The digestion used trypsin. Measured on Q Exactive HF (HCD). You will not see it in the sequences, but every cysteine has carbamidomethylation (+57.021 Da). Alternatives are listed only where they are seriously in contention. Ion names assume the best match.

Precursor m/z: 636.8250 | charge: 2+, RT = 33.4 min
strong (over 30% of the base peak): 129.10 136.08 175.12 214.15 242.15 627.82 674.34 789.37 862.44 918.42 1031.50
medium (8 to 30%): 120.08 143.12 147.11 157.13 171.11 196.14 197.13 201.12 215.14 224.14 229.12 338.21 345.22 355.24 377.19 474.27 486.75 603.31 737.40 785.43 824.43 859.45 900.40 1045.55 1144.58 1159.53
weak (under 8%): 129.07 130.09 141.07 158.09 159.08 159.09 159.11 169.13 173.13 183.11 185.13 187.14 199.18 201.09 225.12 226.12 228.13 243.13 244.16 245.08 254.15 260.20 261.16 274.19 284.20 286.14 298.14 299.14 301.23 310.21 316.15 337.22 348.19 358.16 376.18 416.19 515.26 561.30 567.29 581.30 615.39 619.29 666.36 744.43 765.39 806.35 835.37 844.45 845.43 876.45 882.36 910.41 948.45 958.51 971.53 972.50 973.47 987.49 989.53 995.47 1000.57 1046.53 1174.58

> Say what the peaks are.
y1 175.12, y2 274.19, y3 345.22, y4 474.27, y5 603.31, y6 674.34, y7 789.37, y8 918.42, y9 1031.50, y10 1144.58, b2 242.15, b3 355.24, y1-NH3 158.09, y8-H2O 900.40, b2-H2O 224.14, b2-NH3 225.12, b3-H2O 337.22, b3-NH3 338.21, b5-H2O 581.30, b8-H2O 910.41, a2 214.15, parent-H2O²⁺ 627.82, int AV-CO 143.12, int AV 171.11, int AE 201.09, int IE-CO 215.14, int IE 243.13, int ED 245.08, int IED 358.16

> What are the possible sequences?
QLIEDAEEAVR - 99%

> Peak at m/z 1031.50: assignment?
That's y9 at m/z 1031.50, in other words the last 9 residues (IEDAEEAVR), charge 1+.

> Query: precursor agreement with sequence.
That is an error of -0.2 ppm, since the calculated m/z is 636.8251.

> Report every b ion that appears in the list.
b2 and b3.